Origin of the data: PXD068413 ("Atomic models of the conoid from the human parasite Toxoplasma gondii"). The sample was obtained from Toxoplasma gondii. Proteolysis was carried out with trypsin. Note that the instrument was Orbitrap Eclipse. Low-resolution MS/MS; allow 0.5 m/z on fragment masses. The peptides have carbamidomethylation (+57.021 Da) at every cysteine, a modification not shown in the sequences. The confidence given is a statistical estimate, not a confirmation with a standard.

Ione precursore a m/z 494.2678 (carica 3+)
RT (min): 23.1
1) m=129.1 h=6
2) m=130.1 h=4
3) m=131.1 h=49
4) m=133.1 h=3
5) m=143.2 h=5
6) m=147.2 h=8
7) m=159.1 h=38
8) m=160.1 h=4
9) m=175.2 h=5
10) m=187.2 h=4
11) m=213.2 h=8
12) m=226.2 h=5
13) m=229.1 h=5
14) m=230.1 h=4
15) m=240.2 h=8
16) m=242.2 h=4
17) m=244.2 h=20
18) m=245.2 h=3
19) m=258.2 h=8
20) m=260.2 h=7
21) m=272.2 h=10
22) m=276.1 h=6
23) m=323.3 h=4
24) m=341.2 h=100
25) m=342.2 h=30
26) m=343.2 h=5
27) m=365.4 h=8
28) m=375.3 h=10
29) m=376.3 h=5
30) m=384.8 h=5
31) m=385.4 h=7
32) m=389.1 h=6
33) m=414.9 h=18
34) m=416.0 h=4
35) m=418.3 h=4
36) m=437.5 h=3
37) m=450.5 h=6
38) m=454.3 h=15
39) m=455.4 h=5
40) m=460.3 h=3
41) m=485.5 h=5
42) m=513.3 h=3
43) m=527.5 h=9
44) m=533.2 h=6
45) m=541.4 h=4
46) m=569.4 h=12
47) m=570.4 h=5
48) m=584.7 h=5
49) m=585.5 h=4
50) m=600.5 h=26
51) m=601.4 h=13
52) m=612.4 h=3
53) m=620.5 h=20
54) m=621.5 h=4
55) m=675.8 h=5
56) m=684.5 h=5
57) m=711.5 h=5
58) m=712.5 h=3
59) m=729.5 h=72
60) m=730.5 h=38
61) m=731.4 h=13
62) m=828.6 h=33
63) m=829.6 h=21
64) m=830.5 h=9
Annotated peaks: y1 at 175.2, y2 at 272.2, y6 at 684.5, y11²⁺ at 612.4, b3 at 258.2, b10²⁺ at 513.3, b3-H2O at 240.2
Best candidate: GSLRPGNDLDLAPR, highly likely
Theoretical neutral mass: 1479.7794 Da
Error: +1.5 ppm
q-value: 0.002
From protein: Transporter, cation channel family protein (TGME49_205265, S8F8T8)